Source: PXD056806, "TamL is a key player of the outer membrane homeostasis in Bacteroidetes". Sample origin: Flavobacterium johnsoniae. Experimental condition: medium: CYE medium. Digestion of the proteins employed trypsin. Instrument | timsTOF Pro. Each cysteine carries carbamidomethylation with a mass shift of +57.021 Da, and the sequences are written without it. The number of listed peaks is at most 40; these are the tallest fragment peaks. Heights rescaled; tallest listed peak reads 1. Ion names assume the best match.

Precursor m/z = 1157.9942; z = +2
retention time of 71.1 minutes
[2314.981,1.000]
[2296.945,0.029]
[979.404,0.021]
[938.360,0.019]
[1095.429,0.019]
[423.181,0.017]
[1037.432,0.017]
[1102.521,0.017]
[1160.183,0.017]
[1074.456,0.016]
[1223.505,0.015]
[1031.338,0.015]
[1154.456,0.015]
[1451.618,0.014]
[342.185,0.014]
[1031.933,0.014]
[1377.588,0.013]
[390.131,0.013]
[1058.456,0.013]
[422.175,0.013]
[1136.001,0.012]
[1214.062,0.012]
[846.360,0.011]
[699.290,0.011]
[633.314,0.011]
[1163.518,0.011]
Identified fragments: 422.18 y3, 938.36 y7, 1037.43 y8, 1223.51 y10, 1451.62 y12, 979.40 b9, 1163.52 b11, 699.29 b7-18, 846.36 b8-18, 1074.46 b10-18, 2314.98 p
Likeliest peptide: IGSETNDFDIADVCNEICDK (90%)
Elemental formula: C94H147N25O39S2
Calculated mass: 2313.9729 Da
Backbone bonds with an ion: 7 of 19
Measured neutral mass: 2313.974 Da